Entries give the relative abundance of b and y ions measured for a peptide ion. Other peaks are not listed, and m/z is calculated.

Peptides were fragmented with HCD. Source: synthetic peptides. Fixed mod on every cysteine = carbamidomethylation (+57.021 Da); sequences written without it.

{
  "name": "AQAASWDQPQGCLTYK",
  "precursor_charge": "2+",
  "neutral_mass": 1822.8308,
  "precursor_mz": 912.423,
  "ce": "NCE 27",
  "mzs": [136.074, 147.113, 200.103, 271.140, 310.176, 342.177, 411.224, 429.209, 483.739, 524.308, 547.769, 615.289, 684.339, 698.322, 730.315, 741.360, 741.838, 777.356, 812.875, 858.374, 869.419, 876.904, 966.471, 1083.485, 1094.530, 1140.507, 1209.557, 1300.537, 1395.636, 1413.622, 1482.668, 1514.669, 1553.705, 1624.742],
  "intensities": [11, 51, 351, 432, 107, 141, 116, 71, 4, 59, 6, 49, 47, 27, 73, 172, 19, 26, 45, 94, 34, 11, 1000, 13, 173, 6, 395, 9, 293, 10, 367, 5, 134, 137],
  "assignment": ["imm Y", "y1", "b2", "b3", "y2", "b4", "y3", "b5", "y8²⁺", "y4", "y9²⁺", "b6", "y5", "y11²⁺", "b7", "y6", "y12²⁺", "y13²⁺", "y14²⁺", "b8", "y7", "y15²⁺", "y8", "b10", "y9", "b11", "y10", "b12", "y11", "b13", "y12", "b14", "y13", "y14"]
}

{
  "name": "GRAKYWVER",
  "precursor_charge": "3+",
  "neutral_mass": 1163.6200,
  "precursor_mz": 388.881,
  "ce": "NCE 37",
  "mzs": [175.119, 202.119, 214.130, 285.167, 288.666, 304.162, 403.230, 413.262, 576.325, 589.309, 752.373],
  "intensities": [1000, 27, 203, 86, 77, 298, 765, 345, 52, 424, 104],
  "assignment": ["y1", "y3²⁺", "b2", "b3", "b5²⁺", "y2", "y3", "b4", "b5", "y4", "y5"]
}

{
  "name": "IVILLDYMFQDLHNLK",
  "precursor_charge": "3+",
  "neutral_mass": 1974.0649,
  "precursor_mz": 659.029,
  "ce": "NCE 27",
  "mzs": [147.113, 213.160, 260.197, 326.244, 374.240, 439.328, 507.772, 511.299, 573.292, 624.383, 654.824, 712.337, 739.410, 768.879, 825.421, 858.445, 867.468, 881.963, 931.498, 1014.537, 1145.577, 1308.641, 1423.667, 1536.752],
  "intensities": [52, 557, 51, 200, 100, 54, 41, 103, 47, 59, 171, 297, 122, 635, 585, 12, 189, 1000, 171, 288, 173, 110, 130, 78],
  "assignment": ["y1", "b2", "y2", "b3", "y3", "b4", "y8²⁺", "y4", "y9²⁺", "y5", "y10²⁺", "y11²⁺", "y6", "y12²⁺", "y13²⁺", "b14²⁺", "y7", "y14²⁺", "y15²⁺", "y8", "y9", "y10", "y11", "y12"]
}

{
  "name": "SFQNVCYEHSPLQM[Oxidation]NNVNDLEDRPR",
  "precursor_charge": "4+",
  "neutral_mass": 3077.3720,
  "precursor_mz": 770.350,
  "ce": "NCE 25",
  "mzs": [175.119, 214.640, 235.108, 363.166, 393.217, 428.273, 477.209, 507.752, 539.586, 543.300, 557.286, 576.278, 577.281, 609.632, 614.307, 638.643, 671.329, 684.329, 727.343, 736.308, 744.847, 781.698, 785.426, 808.876, 835.041, 865.418, 868.064, 869.372, 906.078, 913.944, 948.764, 957.460, 1025.990, 1090.511, 1165.473, 1172.043, 1252.058],
  "intensities": [14, 101, 425, 161, 112, 49, 139, 17, 16, 13, 23, 169, 43, 75, 20, 37, 63, 74, 73, 17, 181, 150, 22, 88, 1000, 31, 338, 43, 831, 219, 691, 90, 71, 24, 15, 26, 20],
  "assignment": ["y1", "y3²⁺", "b2", "b3", "y6²⁺", "y3", "b4", "y8²⁺", "y13³⁺", "y4", "y9²⁺", "b5", "y14³⁺", "y15³⁺", "y10²⁺", "y16³⁺", "y11²⁺", "y17³⁺", "y18³⁺", "b6", "y12²⁺", "y19³⁺", "y6", "y13²⁺", "y20³⁺", "y14²⁺", "y21³⁺", "b14²⁺", "y22³⁺", "y15²⁺", "y23³⁺", "y16²⁺", "y17²⁺", "y18²⁺", "b9", "y19²⁺", "y20²⁺"]
}

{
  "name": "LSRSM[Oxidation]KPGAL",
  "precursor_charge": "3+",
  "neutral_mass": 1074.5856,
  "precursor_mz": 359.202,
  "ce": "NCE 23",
  "mzs": [132.102, 179.116, 201.123, 203.139, 357.213, 360.191, 360.197, 437.234, 438.242, 472.753, 481.758, 485.308, 591.292, 719.376, 719.387],
  "intensities": [26, 2, 6, 5, 23, 1, 1, 6, 46, 74, 1000, 5, 5, 7, 7],
  "assignment": ["y1", "b3²⁺", "b2", "y2", "y4", "y7²⁺", "b6²⁺", "b8²⁺", "y8²⁺", "b9²⁺", "y9²⁺", "y5", "b5", "y7", "b6"]
}

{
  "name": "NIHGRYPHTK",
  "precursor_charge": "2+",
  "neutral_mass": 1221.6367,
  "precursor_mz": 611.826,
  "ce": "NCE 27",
  "mzs": [147.113, 228.134, 248.160, 488.249, 498.262, 538.773, 975.491, 995.517, 1076.538],
  "intensities": [331, 360, 389, 63, 95, 140, 150, 1000, 97],
  "assignment": ["y1", "b2", "y2", "b8²⁺", "y8²⁺", "b9²⁺", "b8", "y8", "b9"]
}

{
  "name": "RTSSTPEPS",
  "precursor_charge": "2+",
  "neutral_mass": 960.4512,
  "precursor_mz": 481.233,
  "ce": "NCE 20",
  "mzs": [203.103, 315.664, 380.185, 428.712, 429.198, 533.268, 759.363],
  "intensities": [908, 20, 17, 52, 77, 167, 1000],
  "assignment": ["y2", "b6²⁺", "b7²⁺", "b8²⁺", "y4", "b5", "b7"]
}

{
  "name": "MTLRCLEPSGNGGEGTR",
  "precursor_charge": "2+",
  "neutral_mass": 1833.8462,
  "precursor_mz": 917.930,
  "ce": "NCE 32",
  "mzs": [175.119, 233.095, 276.167, 333.188, 502.281, 519.252, 576.274, 662.311, 690.317, 745.344, 747.338, 775.395, 801.886, 834.370, 904.438, 931.423, 1060.465, 1088.523, 1173.549, 1259.587, 1316.609, 1333.580, 1502.673, 1660.742],
  "intensities": [302, 62, 38, 341, 127, 38, 74, 38, 48, 71, 69, 83, 37, 30, 688, 1000, 162, 76, 138, 60, 32, 228, 184, 59],
  "assignment": ["y1", "b2", "y2", "y3", "b4", "y5", "y6", "b5", "y7", "y14²⁺", "y8", "b6", "y15²⁺", "y9", "b7", "y10", "y11", "b9", "y12", "b11", "b12", "y13", "b14", "b16"]
}

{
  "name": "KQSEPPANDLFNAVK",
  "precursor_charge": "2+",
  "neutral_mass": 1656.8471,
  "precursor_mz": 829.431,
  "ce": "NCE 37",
  "mzs": [147.113, 246.181, 257.161, 317.218, 344.193, 431.261, 473.235, 484.228, 540.770, 544.790, 570.288, 578.330, 593.317, 614.304, 691.414, 706.844, 756.378, 806.441, 920.484, 967.448, 991.521, 1080.532, 1088.573, 1185.626, 1227.600, 1314.669, 1341.643, 1401.701, 1412.680, 1511.749],
  "intensities": [328, 206, 321, 158, 135, 244, 346, 117, 51, 81, 68, 261, 223, 31, 239, 24, 69, 96, 111, 243, 98, 157, 308, 1000, 49, 19, 28, 116, 29, 15],
  "assignment": ["y1", "y2", "b2", "y3", "b3", "y4", "b4", "b9²⁺", "b10²⁺", "y10²⁺", "b5", "y5", "y11²⁺", "b11²⁺", "y6", "b13²⁺", "b14²⁺", "y7", "y8", "b9", "y9", "b10", "y10", "y11", "b11", "y12", "b12", "y13", "b13", "b14"]
}